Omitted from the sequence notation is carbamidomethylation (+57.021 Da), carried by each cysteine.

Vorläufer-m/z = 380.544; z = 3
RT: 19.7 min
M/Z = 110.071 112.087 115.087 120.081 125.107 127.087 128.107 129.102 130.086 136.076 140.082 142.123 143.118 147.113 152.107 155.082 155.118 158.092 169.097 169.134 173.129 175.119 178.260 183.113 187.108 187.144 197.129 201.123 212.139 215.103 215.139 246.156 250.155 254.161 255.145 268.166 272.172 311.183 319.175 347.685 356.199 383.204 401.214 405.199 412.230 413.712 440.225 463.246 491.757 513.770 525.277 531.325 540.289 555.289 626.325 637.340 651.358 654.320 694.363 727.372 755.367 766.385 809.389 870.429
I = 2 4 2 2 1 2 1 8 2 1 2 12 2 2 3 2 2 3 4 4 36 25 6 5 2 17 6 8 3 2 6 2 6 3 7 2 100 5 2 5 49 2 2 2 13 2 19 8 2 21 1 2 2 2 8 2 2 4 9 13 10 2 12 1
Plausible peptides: {"ITVDGPREPR": 0.99}
Mods: none
Intensity explained: 74%
Bonds covered: 7 of 9
Protein match: Runt-related transcription factor 1 (RUNX1, Q01196)
Position in protein: 168-177
Taxon: Homo sapiens
Peaks accounted for: 112.087 immonium R-NH3 | 127.087 int GP-CO | 155.082 int GP | 158.092 y1-NH3 | 173.129 int TV-CO | 175.119 y1 | 183.113 int TV-H2O | 187.108 int VD-CO | 187.144 a2 | 197.129 b2-H2O | 201.123 int TV | 215.103 int VD | 215.139 b2 | 254.161 y2-H2O | 255.145 y2-NH3 | 272.172 y2 | 311.183 int GPR | 319.175 y5-NH3(2+) | 347.685 y6-NH3(2+) | 356.199 y6(2+) | 383.204 y3-H2O | 401.214 y3 | 405.199 y7-NH3(2+) | 413.712 y7(2+) | 440.225 int GPRE | 463.246 y8(2+) | 513.770 y9(2+) | 540.289 y4-NH3 | 637.340 y5-NH3 | 694.363 y6-NH3 | 809.389 y7-NH3

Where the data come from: Taxonomy: Homo sapiens. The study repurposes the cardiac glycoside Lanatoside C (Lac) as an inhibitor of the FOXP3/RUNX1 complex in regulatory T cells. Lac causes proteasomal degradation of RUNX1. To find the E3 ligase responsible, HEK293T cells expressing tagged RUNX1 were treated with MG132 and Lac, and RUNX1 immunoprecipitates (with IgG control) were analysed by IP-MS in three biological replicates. Cleavage enzyme: trypsin. Spectra were recorded on Orbitrap Fusion Lumos using HCD fragmentation.